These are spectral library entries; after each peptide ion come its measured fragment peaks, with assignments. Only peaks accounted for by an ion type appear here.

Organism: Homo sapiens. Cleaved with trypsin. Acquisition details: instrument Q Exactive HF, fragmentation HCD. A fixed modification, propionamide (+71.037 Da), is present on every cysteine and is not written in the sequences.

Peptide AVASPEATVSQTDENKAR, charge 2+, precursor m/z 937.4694
143.1179 <195> a2
159.0763 <122> AS internal
171.1129 <321> b2
175.1189 <159> y1
227.1017 <115> PE internal
242.1505 <253> b3
246.1554 <65> y2
298.1408 <143> PEA internal
311.1710 <58> b4-H2O
314.1353 <69> SPE internal
329.1843 <155> b4
385.1733 <82> ASPE internal
488.2937 <61> y4
555.2804 <62> b6
608.2993 <92> b7-H2O
617.3351 <197> y5
660.3314 <63> y12^2+
660.8290 <73> y12^2+ isotope
709.3498 <105> b8-H2O
727.3588 <76> b8
732.3638 <107> y6
764.3718 <142> y14-H2O^2+
764.8768 <157> y14-H2O^2+ isotope
773.3789 <903> y14^2+
816.8935 <326> y15^2+
817.3946 <372> y15^2+ isotope
833.4167 <249> y7
852.4136 <215> y16^2+
928.4631 <181> prec-H2O^2+
928.9578 <266> prec-NH3^2+
961.4669 <189> y8
1048.5012 <999> y9
1147.5693 <403> y10
1248.6155 <517> y11
1319.6530 <273> y12
1448.6963 <123> y13
1545.7546 <879> y14
1632.7781 <97> y15
1703.8230 <56> y16
P(correct): 0.99

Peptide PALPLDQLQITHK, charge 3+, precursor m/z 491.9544
110.0715 <488> Imm-H
129.1024 <469> y1-H2O
130.0866 <155> y1-NH3
141.1022 <445> a2
147.1128 <289> y1
169.0972 <999> b2
266.1633 <165> y2-H2O
282.1817 <531> b3
284.1712 <304> y2
326.1713 <344> PLD internal
379.2353 <451> b4
385.2178 <369> y3
454.2305 <180> PLDQ internal
498.3057 <387> y4
567.3113 <108> PLDQL internal
588.3277 <122> y10-NH3^2+
596.8365 <480> y10^2+
607.3472 <265> b6
608.3508 <266> y5-H2O
609.3389 <474> y5-NH3
626.3626 <530> y5
653.3748 <104> y11^2+
735.4053 <247> b7
739.4523 <474> y6
850.4791 <135> y7-NH3
867.5060 <122> y7
982.5353 <291> y8
1095.6174 <112> y9
P(correct): 0.99